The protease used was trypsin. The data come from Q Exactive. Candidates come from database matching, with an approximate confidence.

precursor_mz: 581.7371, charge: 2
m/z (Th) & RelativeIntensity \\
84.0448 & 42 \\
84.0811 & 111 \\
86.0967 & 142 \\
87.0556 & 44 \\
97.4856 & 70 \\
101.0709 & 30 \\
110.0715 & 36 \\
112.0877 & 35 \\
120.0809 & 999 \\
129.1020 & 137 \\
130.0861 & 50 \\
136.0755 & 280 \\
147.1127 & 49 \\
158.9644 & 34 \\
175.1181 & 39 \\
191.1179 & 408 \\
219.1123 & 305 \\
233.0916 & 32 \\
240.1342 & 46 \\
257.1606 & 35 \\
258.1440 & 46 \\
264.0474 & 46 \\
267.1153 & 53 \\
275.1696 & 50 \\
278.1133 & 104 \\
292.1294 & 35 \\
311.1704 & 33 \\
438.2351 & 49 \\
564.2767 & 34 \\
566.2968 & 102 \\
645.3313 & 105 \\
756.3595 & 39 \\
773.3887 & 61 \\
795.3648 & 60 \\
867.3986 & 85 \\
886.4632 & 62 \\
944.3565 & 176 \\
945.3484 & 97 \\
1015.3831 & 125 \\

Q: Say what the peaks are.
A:
| m/z | ion |
|---|---|
| 120.0809 | F immonium |
| 191.1179 | a2 |
| 219.1123 | b2 |
| 136.0755 | Y immonium |
| 944.3565 | y7 |
| 129.1020 | y1-H2O |
| 1015.3831 | y8 |
| 84.0811 | K-NH3 immonium |
| 566.2968 | y4 |
| 795.3648 | y6 |
| 275.1696 | y2 |
| 130.0861 | y1-NH3 |
| 147.1127 | y1 |
| 438.2351 | y3 |
| 264.0474 | internal-C(mmts)N |
| 258.1440 | y2-NH3 |
| 87.0556 | N immonium |
| 84.0448 | Q-NH3 immonium |
| 292.1294 | internal-QY |
| 257.1606 | y2-H2O |
| 101.0709 | Q immonium |

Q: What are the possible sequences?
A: {"FAC(mmts)NDQYQK": 0.99}

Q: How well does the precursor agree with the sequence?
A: The calculated m/z is 581.7364, so the error is +1.1 ppm.

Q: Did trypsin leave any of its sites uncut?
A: Missed cleavages: none.